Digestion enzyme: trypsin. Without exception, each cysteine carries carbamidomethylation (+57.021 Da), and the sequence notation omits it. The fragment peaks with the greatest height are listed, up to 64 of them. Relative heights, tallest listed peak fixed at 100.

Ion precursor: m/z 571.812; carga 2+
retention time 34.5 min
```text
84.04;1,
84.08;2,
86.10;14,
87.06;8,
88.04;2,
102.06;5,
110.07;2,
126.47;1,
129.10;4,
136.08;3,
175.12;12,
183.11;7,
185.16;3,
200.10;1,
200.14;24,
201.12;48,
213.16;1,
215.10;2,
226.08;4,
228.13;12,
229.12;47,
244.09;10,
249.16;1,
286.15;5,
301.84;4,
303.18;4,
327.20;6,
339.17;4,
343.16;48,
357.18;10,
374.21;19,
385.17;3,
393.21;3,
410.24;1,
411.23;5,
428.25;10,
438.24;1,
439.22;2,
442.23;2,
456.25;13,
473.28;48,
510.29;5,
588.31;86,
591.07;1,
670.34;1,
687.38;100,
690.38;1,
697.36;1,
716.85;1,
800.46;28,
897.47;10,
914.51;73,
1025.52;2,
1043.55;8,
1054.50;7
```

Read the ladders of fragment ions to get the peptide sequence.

The precursor, m/z 571.812 with charge state 2+, has neutral mass 1141.609 Da.

The y ladder begins at 19.018 (water plus a proton) and is read from the C-terminus:
y1 175.12: +156.10 = R
y2 303.18: +128.06 = Q
y3 374.21: +71.03 = A
y4 473.28: +99.07 = V
y5 588.31: +115.03 = D
y6 687.38: +99.07 = V
y7 800.46: +113.08 = L/I
y8 914.51: +114.05 = N
y9 1043.55: +129.04 = E
The whole peptide (MH+) lies 99.07 above the last y ion, matching V

Stepping through the b ions from the N-terminus, beginning from a proton (1.007):
b2 229.12: +228.11 = a gap (could be D + L/I, or E + V, or M + P, in either order)
b3 343.16: +114.04 = N
b4 456.25: +113.09 = L/I
b6 670.34: +214.09 = a gap (could be D + V, in either order)

matched_peptide = VENLVDVAQR; calculated_mass = 1141.609 Da. Caveat: nothing in these steps tells L from I.

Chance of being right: 0.99
Peak assignments:
175.12  y1
303.18  y2
374.21  y3
473.28  y4
588.31  y5
687.38  y6
800.46  y7
914.51  y8
1043.55  y9
229.12  b2
343.16  b3
456.25  b4
670.34  b6
286.15  y2-NH3
438.24  b4-H2O
439.22  b4-NH3
201.12  a2
428.25  a4
185.16  int. LV-CO
200.10  int. AQ
200.14  int. NL-CO
213.16  int. LV
215.10  int. VD
226.08  int. EN-H2O
228.13  int. NL
244.09  int. EN
327.20  int. NLV
339.17  int. ENL-H2O
357.18  int. ENL
442.23  int. NLVD
84.04  E-H2O immonium
86.10  L/I immonium
87.06  N immonium
88.04  D immonium
102.06  E immonium